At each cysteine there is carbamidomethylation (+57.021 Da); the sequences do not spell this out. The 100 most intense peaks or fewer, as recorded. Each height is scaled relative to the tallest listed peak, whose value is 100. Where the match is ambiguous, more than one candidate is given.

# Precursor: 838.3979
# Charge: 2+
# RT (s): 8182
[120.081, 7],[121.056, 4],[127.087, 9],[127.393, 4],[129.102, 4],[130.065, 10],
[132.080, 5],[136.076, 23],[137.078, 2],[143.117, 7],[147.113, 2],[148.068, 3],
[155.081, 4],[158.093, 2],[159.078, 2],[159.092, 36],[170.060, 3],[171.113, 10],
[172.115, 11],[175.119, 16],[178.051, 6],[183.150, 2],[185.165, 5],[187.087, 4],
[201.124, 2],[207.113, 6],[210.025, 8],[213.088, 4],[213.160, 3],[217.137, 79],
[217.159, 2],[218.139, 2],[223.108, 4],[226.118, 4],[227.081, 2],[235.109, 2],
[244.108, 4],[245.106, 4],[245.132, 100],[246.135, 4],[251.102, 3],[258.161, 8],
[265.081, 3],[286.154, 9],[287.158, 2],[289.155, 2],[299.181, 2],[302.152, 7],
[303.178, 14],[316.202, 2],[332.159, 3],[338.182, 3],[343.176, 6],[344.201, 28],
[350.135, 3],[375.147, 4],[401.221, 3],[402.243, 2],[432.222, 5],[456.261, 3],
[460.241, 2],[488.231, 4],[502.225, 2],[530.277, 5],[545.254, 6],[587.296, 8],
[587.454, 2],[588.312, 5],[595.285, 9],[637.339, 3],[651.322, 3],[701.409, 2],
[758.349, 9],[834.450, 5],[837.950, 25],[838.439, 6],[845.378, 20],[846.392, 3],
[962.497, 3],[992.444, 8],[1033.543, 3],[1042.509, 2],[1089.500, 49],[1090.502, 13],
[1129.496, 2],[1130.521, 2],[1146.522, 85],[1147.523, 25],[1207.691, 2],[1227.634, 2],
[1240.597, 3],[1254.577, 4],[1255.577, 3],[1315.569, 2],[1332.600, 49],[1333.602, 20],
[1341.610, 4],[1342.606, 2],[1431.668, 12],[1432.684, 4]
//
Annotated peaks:
175.119,y1 +R
303.178,y2 +Q
432.222,y3 +E
595.285,y4 +Y
758.349,y5 +Y
845.378,y6 +S
992.444,y7 +F
1089.500,y8 +P
545.254,y8^2
1146.522,y9 +G
1332.600,y10 +W
1431.668,y11 +V
245.132,b2 +ML
344.201,b3 +V
530.277,b4 +W
587.296,b5 +G
158.093,y1-17
286.154,y2-17
1129.496,y9-17
1315.569,y10-17
217.137,a2
316.202,a3
127.087,internal GP-28
155.081,internal GP
185.165,internal LV-28
207.113,internal FS-28
213.160,internal LV
223.108,internal SY-28
235.109,internal FS
244.108,internal WG
251.102,internal SY
302.152,internal GPF
332.159,internal PFS
343.176,internal VWG
456.261,internal LVWG
488.231,internal WGPF
120.081,imm. F
136.076,imm. Y
159.092,imm. W
137.078,imm. Y M+1
218.139,a2 M+1
246.135,b2 M+1
287.158,y2-17 M+1
1090.502,y8 M+1
1147.523,y9 M+1
1333.602,y10 M+1
Proposed peptides:
* MLVWGPFSYYEQR, probability 0.99
Elemental formula: C80H110N18O20S | Calculated monoisotopic mass: 1674.7864 Da | Precursor error: -3.1 ppm | Explained intensity: 76% | Cleavages seen: 11 of 12 | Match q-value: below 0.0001 | Neutral mass: 1674.781 Da

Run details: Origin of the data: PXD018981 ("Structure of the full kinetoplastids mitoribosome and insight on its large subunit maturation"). The study's record names Leishmania tarentolae and Trypanosoma cruzi cruzi. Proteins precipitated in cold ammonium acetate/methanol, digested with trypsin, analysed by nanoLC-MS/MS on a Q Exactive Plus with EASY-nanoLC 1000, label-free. Protease: trypsin. The spectra were recorded with HCD fragmentation.